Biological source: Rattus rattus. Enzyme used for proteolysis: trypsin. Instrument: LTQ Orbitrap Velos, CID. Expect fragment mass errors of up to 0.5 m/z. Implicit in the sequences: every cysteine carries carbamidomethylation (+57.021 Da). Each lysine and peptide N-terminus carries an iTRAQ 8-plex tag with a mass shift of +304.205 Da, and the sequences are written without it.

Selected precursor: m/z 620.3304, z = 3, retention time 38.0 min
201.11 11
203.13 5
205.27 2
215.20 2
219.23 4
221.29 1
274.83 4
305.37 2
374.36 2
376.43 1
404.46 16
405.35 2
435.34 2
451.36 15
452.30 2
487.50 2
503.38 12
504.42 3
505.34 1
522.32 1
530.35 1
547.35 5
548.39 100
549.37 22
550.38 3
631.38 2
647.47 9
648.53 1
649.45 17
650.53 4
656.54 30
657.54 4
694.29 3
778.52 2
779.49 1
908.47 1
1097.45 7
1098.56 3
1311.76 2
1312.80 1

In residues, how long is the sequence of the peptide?
Residue count: 11.

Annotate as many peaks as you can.
y(2) (548.39), b(9)++ (656.54), y(3) (649.45), b(1) (404.46), y(1) (451.36), b(2) (503.38), b(9)-H2O++ (647.47), b(7) (1097.45), y(3) iso1 (650.53), y(2)++ (274.83), b(2) iso1 (504.42), b(7) iso1 (1098.56), b(4) (778.52), y(1) iso1 (452.30), b(1) iso1 (405.35), b(4) iso1 (779.49)

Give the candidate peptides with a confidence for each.
VVCDGM(ox)DLTPK
Match confidence: firm, 99%

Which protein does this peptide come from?
Diacylglycerol kinase zeta (Dgkz, O08560, Rattus norvegicus), residues 507 to 517.

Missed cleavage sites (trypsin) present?
No missed cleavages.

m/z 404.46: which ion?
m/z 404.46 corresponds to b(1), i.e. the first residue (V), charge 1+.